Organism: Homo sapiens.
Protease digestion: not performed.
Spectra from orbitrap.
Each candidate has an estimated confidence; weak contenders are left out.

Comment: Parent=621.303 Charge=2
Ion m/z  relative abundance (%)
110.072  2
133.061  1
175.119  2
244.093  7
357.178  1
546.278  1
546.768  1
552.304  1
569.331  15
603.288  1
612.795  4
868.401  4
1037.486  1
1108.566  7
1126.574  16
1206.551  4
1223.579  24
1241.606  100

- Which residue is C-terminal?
  That is arginine (R).

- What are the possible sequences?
  DQINSDHRTR
Estimated probability: 0.99
Lower-ranked matches: none

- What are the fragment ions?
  {"110.072": "imm(H)", "175.119": "y1", "244.093": "b2", "357.178": "b3", "552.304": "y4-NH3", "569.331": "y4", "612.795": "prec-NH3++", "868.401": "y7-NH3", "1108.566": "y9-H2O", "1126.574": "y9", "1241.606": "prec"}

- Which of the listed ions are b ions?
  b2 and b3.

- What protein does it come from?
  Splicing factor 3A subunit 3 (SF3A3, Q12874), residues 35 to 44.

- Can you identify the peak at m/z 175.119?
  At m/z 175.119: y1, corresponding to the last residue (R), charge 1+.